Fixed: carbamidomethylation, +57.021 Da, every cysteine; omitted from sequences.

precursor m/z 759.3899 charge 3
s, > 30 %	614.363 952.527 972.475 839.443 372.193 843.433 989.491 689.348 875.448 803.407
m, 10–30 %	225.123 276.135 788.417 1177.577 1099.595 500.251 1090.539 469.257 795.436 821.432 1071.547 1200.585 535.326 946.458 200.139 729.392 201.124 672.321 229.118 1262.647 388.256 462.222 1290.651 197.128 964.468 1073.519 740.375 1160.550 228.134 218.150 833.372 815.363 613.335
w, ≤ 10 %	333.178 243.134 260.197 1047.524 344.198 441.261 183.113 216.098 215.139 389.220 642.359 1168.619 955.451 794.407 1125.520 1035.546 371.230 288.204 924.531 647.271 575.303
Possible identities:
1. AFIHPSSVLFSTNSVNLEDAK [firm]
PTMs: none
Elemental formula: C102H158N26O33
Error: -0.3 ppm
Intensity explained: 53%
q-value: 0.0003
From protein: Putative ATP-dependent RNA helicase YLR419W (YLR419W, Q06698)
Protein positions: 1283-1303
Measured neutral mass: 2275.148 Da
Residues whose order the peaks leave open: A1-H4, P5-S7, A20-K21
Interpreted peaks: y2 (218.15), y3 (333.18), y4 (462.22), y5 (575.30), y6 (689.35), y7 (788.42), y8 (875.45), y9 (989.49), y10 (1090.54), y11 (1177.58), b4 (469.26), b7 (740.38), b8 (839.44), b9 (952.53), b10 (1099.60), b15 2+ (794.41), y2-H2O (200.14), y2-NH3 (201.12), y6-NH3 (672.32), y10-NH3 (1073.52), y11-NH3 (1160.55), y15-H2O 2+ (803.41), y18-NH3 2+ (964.47), b8-H2O (821.43), b11-H2O (1168.62), a4 (441.26), a9 (924.53), int LE-CO (215.14), int TN (216.10), int LE-H2O (225.12), int NL (228.13), int LE (243.13)

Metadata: Sample origin: Saccharomyces cerevisiae. Enzymatic digestion was performed using trypsin. Spectrometer: Orbitrap Fusion Lumos. Processing: isotope clusters collapsed and converted to charge 1; other peaks left as measured.